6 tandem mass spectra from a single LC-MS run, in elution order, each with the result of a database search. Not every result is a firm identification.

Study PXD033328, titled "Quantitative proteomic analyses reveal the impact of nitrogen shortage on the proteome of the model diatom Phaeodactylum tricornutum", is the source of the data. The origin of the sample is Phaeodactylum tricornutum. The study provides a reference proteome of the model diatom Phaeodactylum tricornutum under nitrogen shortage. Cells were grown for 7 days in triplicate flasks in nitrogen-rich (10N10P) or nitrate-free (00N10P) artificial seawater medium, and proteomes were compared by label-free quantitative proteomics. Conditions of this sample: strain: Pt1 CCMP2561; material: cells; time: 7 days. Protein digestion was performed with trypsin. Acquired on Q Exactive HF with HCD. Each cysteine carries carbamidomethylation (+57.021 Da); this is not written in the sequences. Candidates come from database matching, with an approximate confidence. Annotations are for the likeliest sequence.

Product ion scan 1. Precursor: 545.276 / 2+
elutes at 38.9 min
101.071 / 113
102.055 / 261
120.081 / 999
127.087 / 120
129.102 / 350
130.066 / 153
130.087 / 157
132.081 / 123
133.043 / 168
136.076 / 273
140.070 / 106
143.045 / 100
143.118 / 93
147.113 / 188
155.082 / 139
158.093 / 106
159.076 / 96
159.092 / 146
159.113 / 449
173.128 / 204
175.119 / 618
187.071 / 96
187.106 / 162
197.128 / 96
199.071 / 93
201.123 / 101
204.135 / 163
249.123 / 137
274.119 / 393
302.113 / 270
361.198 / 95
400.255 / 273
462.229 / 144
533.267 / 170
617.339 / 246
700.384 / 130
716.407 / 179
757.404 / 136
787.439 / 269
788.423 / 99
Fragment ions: 175.119 [y1 +R], 361.198 [y2 +W], 700.384 [y5 +PEI], 757.404 [y6 +G], 158.093 [y1-NH3], 102.055 [a1], 159.092 [imm(W)]
Likeliest peptide: ETTGPEIWR with an M+1 precursor [secure]

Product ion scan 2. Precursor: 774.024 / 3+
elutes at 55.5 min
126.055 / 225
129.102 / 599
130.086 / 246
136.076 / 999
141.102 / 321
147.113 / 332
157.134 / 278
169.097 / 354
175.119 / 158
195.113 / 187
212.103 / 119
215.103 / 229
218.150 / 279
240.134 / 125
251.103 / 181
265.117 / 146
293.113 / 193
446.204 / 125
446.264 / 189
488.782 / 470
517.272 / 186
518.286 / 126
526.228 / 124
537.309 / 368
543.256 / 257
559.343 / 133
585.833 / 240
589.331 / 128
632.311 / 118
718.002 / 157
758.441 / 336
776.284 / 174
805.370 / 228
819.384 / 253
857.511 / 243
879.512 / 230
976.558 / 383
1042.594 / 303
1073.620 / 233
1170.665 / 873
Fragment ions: 147.113 [y1 +K], 218.150 [y2 +A], 589.331 [y7], 819.384 [y9 +DD], 805.370 [y16++], 718.002 [y21+++], 169.097 [b2 +PA], 129.102 [y1-H2O], 130.086 [y1-NH3], 141.102 [a2], 446.204 [int PSFN], 543.256 [int PPSFN]
Likeliest peptide: PAPPSFNPFEDSSKDDAASAAAK [probable]

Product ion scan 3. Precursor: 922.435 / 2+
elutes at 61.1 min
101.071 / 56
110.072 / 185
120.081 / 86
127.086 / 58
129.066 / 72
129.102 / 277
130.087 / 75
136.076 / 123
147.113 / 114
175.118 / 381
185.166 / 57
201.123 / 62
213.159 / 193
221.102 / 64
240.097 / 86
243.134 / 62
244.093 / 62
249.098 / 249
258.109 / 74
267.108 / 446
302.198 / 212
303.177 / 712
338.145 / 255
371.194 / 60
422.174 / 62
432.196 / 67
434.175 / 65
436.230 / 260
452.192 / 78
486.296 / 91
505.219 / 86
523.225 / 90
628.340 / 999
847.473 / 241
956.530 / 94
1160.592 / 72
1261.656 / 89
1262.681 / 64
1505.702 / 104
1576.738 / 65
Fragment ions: 175.118 [y1 +R], 303.177 [y2 +Q], 628.340 [y5 +PID], 267.108 [b2 +EH], 338.145 [b3 +A], 452.192 [b4 +N], 523.225 [b5 +A], 249.098 [b2-H2O], 434.175 [b4-H2O], 505.219 [b5-H2O], 243.134 [int EL], 244.093 [int DQ], 101.071 [imm(Q)], 110.072 [imm(H)], 120.081 [imm(F)]
Likeliest peptide: EHANAFSELTDPIDQR with an M+1 precursor [probable]

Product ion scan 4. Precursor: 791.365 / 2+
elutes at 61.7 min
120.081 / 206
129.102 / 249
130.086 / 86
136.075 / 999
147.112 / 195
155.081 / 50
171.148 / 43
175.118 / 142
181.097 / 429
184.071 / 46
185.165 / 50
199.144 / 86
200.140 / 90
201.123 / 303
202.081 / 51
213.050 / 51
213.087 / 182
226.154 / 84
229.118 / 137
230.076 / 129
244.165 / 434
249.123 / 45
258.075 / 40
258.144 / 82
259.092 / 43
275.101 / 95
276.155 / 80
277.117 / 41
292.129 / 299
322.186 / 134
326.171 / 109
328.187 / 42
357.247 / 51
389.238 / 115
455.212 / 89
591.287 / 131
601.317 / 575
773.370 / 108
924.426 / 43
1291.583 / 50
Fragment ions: 147.112 [y1 +K], 244.165 [y2 +P], 357.247 [y3 +I], 230.076 [b2 +ND], 129.102 [y1-H2O], 130.086 [y1-NH3], 226.154 [y2-H2O], 213.050 [b2-NH3], 202.081 [a2], 328.187 [int VVE], 136.075 [imm(Y)]
Likeliest peptide: NDDGSYNMVVEIPK with an M+1 precursor [favoured]

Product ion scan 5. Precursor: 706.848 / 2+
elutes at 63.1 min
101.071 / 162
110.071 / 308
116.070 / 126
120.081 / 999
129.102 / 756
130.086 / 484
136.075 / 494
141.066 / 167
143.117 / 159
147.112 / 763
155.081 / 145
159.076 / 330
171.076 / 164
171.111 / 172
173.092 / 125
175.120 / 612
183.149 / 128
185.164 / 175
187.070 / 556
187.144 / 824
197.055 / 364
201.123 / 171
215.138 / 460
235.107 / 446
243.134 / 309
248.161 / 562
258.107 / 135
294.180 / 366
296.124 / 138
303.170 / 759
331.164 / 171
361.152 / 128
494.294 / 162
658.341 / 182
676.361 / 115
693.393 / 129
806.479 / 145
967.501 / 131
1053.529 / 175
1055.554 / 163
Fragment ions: 147.112 [y1 +K], 294.180 [y2 +F], 494.294 [y4 +SL], 693.393 [y6 +QA], 806.479 [y7 +L], 1053.529 [y9 +SC], 187.070 [b2 +AD], 258.107 [b3 +A], 129.102 [y1-H2O], 130.086 [y1-NH3], 676.361 [y6-NH3], 159.076 [a2], 361.152 [int SCL], 101.071 [imm(Q)], 120.081 [imm(F)]
Likeliest peptide: ADATSCLQASLFK with an M+1 precursor [uncertain] or ADATSCLQASIFK with an M+1 precursor [uncertain]

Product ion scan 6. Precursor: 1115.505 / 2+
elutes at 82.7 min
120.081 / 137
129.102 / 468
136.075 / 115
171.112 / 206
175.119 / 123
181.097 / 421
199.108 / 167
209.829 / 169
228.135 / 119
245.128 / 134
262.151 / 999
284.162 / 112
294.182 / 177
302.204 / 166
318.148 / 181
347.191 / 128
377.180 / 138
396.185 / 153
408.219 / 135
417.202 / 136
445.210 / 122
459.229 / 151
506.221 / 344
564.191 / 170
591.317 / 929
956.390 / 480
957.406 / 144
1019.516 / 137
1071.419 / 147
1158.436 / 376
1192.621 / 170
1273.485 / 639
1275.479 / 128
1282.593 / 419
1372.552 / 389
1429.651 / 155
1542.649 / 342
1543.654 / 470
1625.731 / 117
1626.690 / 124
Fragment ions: 175.119 [y1 +R], 262.151 [y2 +S], 377.180 [y3 +D], 506.221 [y4 +E], 956.390 [y8], 1071.419 [y9 +D], 1158.436 [y10 +S], 1273.485 [y11 +D], 1372.552 [y12 +V], 1542.649 [y14 +GL], 228.135 [b3 +GGI], 245.128 [y2-NH3], 408.219 [b5-H2O], 171.112 [int GI], 181.097 [int PT-H2O], 199.108 [int PT], 318.148 [int IM(+15.99)G], 459.229 [int PTIM(+15.99)], 136.075 [imm(Y)], 1543.654 [y14 M+1]
Likeliest peptide: GGIPTIM(+15.99)GLVDSDATYDEDSR with an M+2 precursor [secure]